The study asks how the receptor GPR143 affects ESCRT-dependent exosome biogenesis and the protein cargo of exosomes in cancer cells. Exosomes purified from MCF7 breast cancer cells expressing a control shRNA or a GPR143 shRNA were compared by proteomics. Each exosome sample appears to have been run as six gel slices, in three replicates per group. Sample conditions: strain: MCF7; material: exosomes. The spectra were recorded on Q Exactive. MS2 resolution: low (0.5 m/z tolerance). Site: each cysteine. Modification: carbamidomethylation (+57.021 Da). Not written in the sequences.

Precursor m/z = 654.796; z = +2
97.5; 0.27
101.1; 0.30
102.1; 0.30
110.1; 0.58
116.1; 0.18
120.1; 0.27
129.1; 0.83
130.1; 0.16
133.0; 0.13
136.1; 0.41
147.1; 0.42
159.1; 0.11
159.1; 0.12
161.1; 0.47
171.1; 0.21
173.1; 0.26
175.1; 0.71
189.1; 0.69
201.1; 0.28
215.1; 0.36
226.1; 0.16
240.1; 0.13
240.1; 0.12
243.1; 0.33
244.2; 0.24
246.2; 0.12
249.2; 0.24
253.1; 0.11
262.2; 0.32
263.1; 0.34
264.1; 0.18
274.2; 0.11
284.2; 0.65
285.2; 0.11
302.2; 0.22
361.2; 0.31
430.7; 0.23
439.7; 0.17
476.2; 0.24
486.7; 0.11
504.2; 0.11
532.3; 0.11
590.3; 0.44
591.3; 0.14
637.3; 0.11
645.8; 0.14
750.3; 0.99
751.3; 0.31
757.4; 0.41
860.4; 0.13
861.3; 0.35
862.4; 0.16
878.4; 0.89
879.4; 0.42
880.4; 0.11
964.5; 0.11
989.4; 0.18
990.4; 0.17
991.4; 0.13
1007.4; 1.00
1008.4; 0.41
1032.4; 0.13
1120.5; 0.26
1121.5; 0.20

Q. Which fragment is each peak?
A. 175.1 (y1+ +R); 879.4 (y6+); 1007.4 (y8+ +GA); 504.2 (y8++); 590.3 (y10++ +DG); 302.2 (b3+ +[Acetyl]-SDG); 989.4 (y8-H2O+); 284.2 (b3-H2O+); 274.2 (a3+); 637.3 (b7-H2O+ or y4-NH3+); 645.8 (precursor-H2O++); 1008.4 (y8+ isotope)

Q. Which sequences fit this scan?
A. [Acetyl]-SDGGAPQS[Phospho]RRR
Estimated confidence: 95%

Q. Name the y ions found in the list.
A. y1, y6, y8 and y10.

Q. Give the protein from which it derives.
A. Myotubularin-related protein 5 (SBF1, O95248), residues 1624 to 1634.

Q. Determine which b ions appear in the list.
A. b3.

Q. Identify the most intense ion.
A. The ion y8+ gives the peak at m/z 1007.4; it corresponds to the last 8 residues (GAPQSRRR), charge 1+.